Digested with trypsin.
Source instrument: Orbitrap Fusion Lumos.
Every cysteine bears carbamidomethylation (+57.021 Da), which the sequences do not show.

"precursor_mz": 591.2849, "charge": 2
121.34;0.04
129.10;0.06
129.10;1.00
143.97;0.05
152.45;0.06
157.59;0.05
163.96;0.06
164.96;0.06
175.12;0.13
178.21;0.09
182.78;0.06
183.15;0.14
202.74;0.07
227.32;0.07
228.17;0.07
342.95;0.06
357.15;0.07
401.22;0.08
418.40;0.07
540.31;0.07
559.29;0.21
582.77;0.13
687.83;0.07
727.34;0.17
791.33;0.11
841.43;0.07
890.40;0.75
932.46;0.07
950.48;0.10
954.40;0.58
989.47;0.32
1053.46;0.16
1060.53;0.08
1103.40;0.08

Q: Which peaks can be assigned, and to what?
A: 175.12 -> y1, 401.22 -> y3, 791.33 -> y6, 954.40 -> y7, 1053.46 -> y8, 228.17 -> b2, 727.34 -> y6-64, 890.40 -> y7-64, 989.47 -> y8-64, 559.29 -> precursor-64^2, 582.77 -> precursor-17^2

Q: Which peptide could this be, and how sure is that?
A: KVYENM[Oxidation]PER
P(correct): 99%

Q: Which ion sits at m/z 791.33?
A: The peak at m/z 791.33 is y6: the last 6 residues (ENMPER), charge 1+.